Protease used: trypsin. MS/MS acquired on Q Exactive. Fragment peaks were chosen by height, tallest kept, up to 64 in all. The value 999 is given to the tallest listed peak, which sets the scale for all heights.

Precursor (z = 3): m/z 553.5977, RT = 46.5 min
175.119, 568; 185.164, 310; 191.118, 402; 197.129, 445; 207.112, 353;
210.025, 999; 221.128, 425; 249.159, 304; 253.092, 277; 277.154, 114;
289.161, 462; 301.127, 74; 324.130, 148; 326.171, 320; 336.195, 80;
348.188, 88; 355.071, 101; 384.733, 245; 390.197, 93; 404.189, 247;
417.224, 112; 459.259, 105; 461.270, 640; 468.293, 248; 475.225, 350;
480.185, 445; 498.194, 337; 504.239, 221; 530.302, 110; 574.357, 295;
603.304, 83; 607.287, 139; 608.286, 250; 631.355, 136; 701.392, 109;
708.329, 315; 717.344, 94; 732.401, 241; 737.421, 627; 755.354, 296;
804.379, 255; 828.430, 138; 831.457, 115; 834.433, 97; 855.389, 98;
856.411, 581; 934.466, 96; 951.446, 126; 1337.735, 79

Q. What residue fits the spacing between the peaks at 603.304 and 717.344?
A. The gap amounts to 114.040; the matching residue is asparagine (N) at residue mass 114.043.

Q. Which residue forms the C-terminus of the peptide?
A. K = lysine.

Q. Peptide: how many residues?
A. 15 amino acid residues.

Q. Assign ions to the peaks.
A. 390.197 [y3 +ENK] | 504.239 [y4 +N] | 603.304 [y5 +V] | 717.344 [y6 +N] | 804.379 [y7 +S] | 951.446 [y8 +F] | 253.092 [b2 +DH] | 324.130 [b3 +A] | 498.194 [b5 +SS] | 708.329 [b7 +PL] | 855.389 [b8 +F] | 480.185 [b5-H2O]

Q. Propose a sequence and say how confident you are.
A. DHASSPLFSNVNENK 99%

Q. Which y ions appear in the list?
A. y3, y4, y5, y6, y7 and y8.